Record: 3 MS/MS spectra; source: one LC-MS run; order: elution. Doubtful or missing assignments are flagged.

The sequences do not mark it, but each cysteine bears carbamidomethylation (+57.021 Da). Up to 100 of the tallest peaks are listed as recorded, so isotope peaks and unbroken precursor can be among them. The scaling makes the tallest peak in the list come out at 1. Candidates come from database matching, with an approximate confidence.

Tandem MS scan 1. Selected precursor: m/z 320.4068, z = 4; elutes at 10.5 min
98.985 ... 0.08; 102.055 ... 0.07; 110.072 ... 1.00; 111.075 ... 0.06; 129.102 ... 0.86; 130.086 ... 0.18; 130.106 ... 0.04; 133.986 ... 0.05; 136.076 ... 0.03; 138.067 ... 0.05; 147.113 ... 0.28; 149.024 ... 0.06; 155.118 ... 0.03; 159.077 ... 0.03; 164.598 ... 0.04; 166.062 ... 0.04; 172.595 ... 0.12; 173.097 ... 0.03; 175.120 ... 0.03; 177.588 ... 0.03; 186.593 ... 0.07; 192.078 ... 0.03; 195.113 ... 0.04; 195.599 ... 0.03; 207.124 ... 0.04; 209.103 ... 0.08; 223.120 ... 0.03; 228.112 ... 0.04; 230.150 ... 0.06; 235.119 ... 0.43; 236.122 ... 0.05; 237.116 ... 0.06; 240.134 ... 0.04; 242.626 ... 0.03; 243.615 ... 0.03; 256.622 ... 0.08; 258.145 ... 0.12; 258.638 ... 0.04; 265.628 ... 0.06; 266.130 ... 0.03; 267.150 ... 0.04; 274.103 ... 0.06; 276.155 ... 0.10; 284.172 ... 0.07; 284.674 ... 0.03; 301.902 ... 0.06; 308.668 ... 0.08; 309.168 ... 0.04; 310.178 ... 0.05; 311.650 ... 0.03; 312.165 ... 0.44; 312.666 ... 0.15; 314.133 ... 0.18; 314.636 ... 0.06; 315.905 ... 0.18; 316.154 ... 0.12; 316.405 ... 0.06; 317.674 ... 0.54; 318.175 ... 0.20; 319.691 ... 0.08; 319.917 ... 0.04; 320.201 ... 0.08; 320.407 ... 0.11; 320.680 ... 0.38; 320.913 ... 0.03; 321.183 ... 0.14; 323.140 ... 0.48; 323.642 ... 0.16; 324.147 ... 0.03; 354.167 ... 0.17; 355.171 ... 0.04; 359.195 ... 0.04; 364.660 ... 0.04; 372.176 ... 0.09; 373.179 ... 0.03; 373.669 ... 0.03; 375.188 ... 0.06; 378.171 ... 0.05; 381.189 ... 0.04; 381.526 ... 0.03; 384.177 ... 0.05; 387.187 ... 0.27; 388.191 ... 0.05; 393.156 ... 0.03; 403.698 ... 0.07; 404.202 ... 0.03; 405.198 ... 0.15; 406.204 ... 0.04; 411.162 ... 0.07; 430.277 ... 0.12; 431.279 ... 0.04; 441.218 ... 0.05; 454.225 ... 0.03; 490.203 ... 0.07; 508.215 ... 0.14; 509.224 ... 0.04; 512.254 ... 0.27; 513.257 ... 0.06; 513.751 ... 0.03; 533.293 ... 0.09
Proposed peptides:
  HPHTGDTKEEK | 99%
Error: -1.5 ppm | Share of listed intensity explained: 71% | Measured neutral mass: 1277.598 Da | Residues whose order the peaks leave open: none
Fragment assignments:
110.072 immonium H
129.102 y1-H2O+
317.674 y5++
323.140 b6++
235.119 b2+
147.113 y1+
387.187 y3-H2O+
318.175 y5++ 13C
315.905 precursor-H2O++++
130.086 y1-NH3+
314.133 b6-H2O++
354.167 b3-H2O+
323.642 b6++ 13C
405.198 y3+
508.215 int. PHTGD
316.154 precursor-NH3++++
258.145 y2-H2O+
320.407 precursor++++
276.155 y2+
533.293 y4+
372.176 b3+
308.668 y5-H2O++
256.622 b5-H2O++
186.593 b3++
411.162 int. HTGD
102.055 immonium E
403.698 y7++
237.116 b4++
265.628 b5++
274.103 int. TGD
314.636 b6-H2O++ 13C
111.075 immonium H 13C
230.150 int. TK
316.405 precursor-NH3++++ 13C
375.188 y6++
388.191 y3-H2O+ 13C
236.122 b2+ 13C
378.171 b10+++
364.660 b7-H2O++
130.106 y1-H2O+ 13C
267.150 y4++
207.124 a2+
381.189 y10+++
359.195 int. TKE
509.224 int. PHTGD 13C
228.112 b4-H2O++
309.168 y5-H2O++ 13C
258.638 y4-NH3++
355.171 b3-H2O+ 13C
406.204 y3+ 13C
404.202 y7++ 13C
373.669 b7++
159.077 int. TG
454.225 y8++
266.130 b5++ 13C
513.751 y9-H2O++
177.588 b3-H2O++
324.147 b6++ 13C2
381.526 y10+++ 13C
373.179 b3+ 13C

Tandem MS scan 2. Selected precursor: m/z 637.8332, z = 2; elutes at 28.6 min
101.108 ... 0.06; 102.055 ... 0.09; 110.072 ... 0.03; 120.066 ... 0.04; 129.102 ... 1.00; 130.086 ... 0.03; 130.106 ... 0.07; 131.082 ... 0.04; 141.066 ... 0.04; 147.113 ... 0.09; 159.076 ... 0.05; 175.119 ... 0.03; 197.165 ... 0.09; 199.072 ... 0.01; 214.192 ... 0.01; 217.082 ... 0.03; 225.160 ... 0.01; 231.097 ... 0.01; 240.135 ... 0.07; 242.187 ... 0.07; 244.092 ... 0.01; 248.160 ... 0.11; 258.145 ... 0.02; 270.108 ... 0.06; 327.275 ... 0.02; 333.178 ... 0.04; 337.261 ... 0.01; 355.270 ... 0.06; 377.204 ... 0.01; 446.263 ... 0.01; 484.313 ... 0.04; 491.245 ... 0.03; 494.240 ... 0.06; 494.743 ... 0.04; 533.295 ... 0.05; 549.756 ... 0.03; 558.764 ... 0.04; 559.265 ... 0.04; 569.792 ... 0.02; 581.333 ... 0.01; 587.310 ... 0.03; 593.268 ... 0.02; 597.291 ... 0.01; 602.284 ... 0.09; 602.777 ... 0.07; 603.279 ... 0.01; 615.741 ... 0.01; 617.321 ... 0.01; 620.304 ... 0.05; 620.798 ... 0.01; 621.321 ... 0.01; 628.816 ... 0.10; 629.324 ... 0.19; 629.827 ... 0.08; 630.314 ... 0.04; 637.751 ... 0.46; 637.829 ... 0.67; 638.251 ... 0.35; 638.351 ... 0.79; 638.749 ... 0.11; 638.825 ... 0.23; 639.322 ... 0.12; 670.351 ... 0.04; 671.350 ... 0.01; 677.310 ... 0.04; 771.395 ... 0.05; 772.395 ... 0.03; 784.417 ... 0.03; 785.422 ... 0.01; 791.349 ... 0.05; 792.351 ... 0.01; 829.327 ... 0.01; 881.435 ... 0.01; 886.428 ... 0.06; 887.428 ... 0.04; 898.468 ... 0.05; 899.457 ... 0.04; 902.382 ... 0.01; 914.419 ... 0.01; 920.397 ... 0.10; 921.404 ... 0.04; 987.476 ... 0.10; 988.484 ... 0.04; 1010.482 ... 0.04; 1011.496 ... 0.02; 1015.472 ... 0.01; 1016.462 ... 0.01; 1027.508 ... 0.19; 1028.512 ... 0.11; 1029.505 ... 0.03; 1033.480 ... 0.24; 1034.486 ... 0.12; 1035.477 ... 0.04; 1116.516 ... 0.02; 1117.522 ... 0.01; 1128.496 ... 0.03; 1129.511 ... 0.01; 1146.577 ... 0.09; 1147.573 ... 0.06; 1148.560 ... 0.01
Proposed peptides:
  KIIENGENEKT | 99%
Error: +0.4 ppm | Share of listed intensity explained: 38% | Measured neutral mass: 1273.652 Da | Residues whose order the peaks leave open: G6-E7
Fragment assignments:
637.829 precursor++
1033.480 y9+
629.324 precursor-NH3++
1027.508 b9+
1034.486 y9+ 13C
248.160 y2+
1028.512 b9+ 13C
920.397 y8+
1146.577 y10+
102.055 y1-H2O+
602.284 y5-H2O+
629.827 precursor-NH3++ 13C
242.187 b2+
240.135 int. EK-H2O
355.270 b3+
101.108 a1+
1147.573 y10+ 13C
898.468 b8+
791.349 y7+
1010.482 b9-NH3+
921.404 y8+ 13C
120.066 y1+
484.313 b4+
677.310 y6+
491.245 y4+
784.417 b7+
327.275 a3+
258.145 int. EK
569.792 b10-NH3++
377.204 y3+
225.160 b2-NH3+
244.092 int. EN
792.351 y7+ 13C
1015.472 y9-H2O+
337.261 b3-H2O+
1016.462 y9-NH3+
581.333 b5-NH3+
785.422 b7+ 13C
214.192 a2+
902.382 y8-H2O+
881.435 b8-NH3+
Probable second peptide in the scan: ASETDTHSIGEK, charge 2, m/z 637.80; its peaks: y1+ 147.113, b2+ 159.076, y3+ 333.178, y4+ 446.263, y5+ 533.295, y6+ 670.351, y7+ 771.395, y8+ 886.428, y9+ 987.476, y10+ 1116.516

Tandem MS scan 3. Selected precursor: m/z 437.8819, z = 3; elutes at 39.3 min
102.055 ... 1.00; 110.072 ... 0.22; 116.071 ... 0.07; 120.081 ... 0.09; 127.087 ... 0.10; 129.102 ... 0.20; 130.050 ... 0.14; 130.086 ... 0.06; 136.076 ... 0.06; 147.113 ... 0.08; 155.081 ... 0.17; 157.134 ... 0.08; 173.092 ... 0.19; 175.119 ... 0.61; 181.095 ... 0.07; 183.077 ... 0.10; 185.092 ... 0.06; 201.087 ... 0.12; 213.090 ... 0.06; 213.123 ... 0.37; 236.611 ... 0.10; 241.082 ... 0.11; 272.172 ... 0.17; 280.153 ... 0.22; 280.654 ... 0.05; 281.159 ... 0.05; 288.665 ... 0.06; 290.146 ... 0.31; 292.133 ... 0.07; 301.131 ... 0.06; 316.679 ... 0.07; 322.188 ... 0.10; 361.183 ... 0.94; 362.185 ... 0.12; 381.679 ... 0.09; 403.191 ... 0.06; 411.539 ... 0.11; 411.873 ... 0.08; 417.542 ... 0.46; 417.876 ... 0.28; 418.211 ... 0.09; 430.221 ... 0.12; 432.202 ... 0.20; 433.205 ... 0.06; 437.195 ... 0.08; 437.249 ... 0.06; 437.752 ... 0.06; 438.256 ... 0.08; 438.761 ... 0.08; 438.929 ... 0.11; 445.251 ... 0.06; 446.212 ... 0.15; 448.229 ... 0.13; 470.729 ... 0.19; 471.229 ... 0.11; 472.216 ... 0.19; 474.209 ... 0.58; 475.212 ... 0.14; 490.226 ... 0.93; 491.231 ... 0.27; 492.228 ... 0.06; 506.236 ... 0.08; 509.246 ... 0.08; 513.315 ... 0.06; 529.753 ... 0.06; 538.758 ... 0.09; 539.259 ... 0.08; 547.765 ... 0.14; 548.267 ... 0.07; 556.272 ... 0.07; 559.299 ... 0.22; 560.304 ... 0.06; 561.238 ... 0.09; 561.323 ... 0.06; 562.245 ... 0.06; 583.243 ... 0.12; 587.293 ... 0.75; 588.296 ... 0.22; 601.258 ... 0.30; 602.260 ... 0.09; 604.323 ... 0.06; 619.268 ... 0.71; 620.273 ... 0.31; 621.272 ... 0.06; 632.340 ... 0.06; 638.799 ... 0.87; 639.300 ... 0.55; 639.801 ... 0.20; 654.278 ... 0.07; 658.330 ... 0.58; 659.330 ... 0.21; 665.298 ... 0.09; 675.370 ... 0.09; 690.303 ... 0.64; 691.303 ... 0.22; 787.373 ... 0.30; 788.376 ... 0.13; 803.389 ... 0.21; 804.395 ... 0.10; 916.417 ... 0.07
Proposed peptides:
  [+43.0058]-EAKHIAEEADR | 75%
  EAK[+43.0058]HIAEEADR | 20%
Too few site-determining ions to place the modification firmly.
Measured neutral mass: 1310.624 Da
Fragment assignments (top candidate):
102.055 immonium E
361.183 y3+
490.226 y4+
619.268 y5+
690.303 y6+
175.119 y1+
290.146 y2+
620.273 y5+ 13C
601.258 y5-H2O+
491.231 y4+ 13C
110.072 immonium H
691.303 y6+ 13C
803.389 y7+
432.202 precursor-NH3+++
470.729 y8++
472.216 y4-H2O+
362.185 y3+ 13C
471.229 y8++ 13C
804.395 y7+ 13C
322.188 int. HIA
236.611 y4-H2O++
602.260 y5-H2O+ 13C
509.246 b4+
181.095 y3++
621.272 y5+ 13C2
403.191 b7-NH3++
301.131 y5-H2O++
604.323 b5-H2O+

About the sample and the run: The analysed material came from Homo sapiens. The sample: material: glioblastoma cell line cells. Dissociation method: HCD.